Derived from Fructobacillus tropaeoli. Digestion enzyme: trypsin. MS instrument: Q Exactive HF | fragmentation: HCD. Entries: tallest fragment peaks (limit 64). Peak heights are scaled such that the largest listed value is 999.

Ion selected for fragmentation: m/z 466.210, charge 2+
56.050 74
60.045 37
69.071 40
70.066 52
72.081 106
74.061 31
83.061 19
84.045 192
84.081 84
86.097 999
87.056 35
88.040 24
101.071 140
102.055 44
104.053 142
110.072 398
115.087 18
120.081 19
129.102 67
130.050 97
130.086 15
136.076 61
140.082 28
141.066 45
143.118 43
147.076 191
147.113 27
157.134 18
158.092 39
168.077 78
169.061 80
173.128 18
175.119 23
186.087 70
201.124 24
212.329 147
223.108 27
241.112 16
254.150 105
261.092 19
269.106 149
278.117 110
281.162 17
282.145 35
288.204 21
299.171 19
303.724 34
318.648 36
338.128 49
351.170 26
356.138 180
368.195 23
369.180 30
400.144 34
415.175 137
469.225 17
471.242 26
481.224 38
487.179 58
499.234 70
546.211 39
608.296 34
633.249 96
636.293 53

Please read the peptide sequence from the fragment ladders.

The precursor ion at m/z 466.210 carries charge 2+, so its neutral mass is 930.405 Da.

y series | from C-terminus | start H2O + H+ (19.018):
y1 147.076: +128.058 = Q
y2 278.117: +131.041 = M
y3 415.175: +137.058 = H
y4 546.211: +131.036 = M
y5 633.249: +87.038 = S
Intact peptide (MH+) less the final y ion: 298.16 = a stretch that the mass alone does not identify

In the b series, reading runs from the N-terminus and begins at a proton (1.007):
b2 186.087: +185.080 = a gap consistent with A + N, or G + Q
b3 299.171: +113.084 = L/I

From these steps alone: <185.080>LSMHMQ. L = Leu or Ile.

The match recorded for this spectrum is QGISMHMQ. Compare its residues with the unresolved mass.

The gap of 185.080 is QG, calculated 185.080.
Total: 930.405 Da calculated, 930.405 Da from the precursor.

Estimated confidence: high, 99%
Fragment assignments:
147.076 → y1
278.117 → y2
415.175 → y3
546.211 → y4
633.249 → y5
186.087 → b2
299.171 → b3
130.050 → y1-NH3
261.092 → y2-NH3
168.077 → b2-H2O
169.061 → b2-NH3
281.162 → b3-H2O
282.145 → b3-NH3
368.195 → b4-H2O
369.180 → b4-NH3
499.234 → b5-H2O
636.293 → b6-H2O
318.648 → b6-H2O++
101.071 → a1
158.092 → a2
173.128 → IS-CO internal
201.124 → IS internal
241.112 → MH-CO internal
269.106 → MH internal
338.128 → SMH-H2O internal
356.138 → SMH internal
400.144 → MHM internal
469.225 → ISMH internal
487.179 → SMHM internal
60.045 → Imm-S
84.045 → Imm-Q-NH3
86.097 → Imm-L/I
104.053 → Imm-M
110.072 → Imm-H